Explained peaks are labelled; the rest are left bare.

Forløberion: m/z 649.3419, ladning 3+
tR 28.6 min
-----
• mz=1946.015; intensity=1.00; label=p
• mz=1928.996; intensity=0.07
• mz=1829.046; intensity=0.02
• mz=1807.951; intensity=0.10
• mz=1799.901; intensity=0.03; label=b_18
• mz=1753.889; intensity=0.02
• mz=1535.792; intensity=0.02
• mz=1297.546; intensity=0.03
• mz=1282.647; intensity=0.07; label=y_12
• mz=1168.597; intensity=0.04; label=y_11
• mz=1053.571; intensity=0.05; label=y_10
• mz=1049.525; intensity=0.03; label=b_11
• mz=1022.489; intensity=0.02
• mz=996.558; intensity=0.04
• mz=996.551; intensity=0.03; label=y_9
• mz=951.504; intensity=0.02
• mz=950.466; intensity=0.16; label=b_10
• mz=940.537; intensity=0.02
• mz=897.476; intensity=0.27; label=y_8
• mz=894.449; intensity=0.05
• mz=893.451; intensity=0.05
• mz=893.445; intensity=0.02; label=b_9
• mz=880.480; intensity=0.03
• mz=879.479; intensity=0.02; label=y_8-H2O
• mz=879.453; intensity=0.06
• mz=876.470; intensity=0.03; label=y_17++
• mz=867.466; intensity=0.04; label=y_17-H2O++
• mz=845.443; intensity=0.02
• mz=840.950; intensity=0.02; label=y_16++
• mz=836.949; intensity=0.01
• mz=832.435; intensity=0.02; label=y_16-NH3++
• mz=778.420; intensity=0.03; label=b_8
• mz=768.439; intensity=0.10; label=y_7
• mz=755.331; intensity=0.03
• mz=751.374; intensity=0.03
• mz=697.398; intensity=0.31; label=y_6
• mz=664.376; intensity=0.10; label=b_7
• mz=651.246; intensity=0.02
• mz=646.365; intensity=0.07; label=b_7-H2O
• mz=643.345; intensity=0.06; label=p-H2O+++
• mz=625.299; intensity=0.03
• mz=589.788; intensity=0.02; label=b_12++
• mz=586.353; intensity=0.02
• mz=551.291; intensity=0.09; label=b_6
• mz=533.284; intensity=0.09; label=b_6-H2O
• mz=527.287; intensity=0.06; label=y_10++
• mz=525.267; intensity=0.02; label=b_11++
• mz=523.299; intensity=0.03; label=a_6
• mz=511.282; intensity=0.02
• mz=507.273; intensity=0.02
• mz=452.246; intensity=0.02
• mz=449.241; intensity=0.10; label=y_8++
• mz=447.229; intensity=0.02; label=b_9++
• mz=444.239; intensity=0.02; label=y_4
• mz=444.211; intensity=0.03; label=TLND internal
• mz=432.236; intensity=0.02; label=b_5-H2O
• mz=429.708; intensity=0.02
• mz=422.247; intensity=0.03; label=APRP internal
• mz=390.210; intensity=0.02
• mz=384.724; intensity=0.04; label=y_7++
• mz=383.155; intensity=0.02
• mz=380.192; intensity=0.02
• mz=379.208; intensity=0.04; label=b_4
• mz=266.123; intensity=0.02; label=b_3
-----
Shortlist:
1. HGALATLNDGVEAPRPAEK	99%
Mods: none
Molecular formula: C83H136N26O28
Bonds covered: 13 of 18
Protein match: ROS/MUCR transcriptional regulator (CCNA_01418, A0A0H3C7B0)
Cleavage: one end was not made by the enzyme
Residues whose order the peaks leave open: H1-G2, A5-T6, P14-R15, P16-E18

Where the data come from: The sample analysed here came from Caulobacter vibrioides NA1000. Conditions of this sample: strain: NA1000; material: whole cells. Protease: trypsin. The spectra were recorded on timsTOF Pro.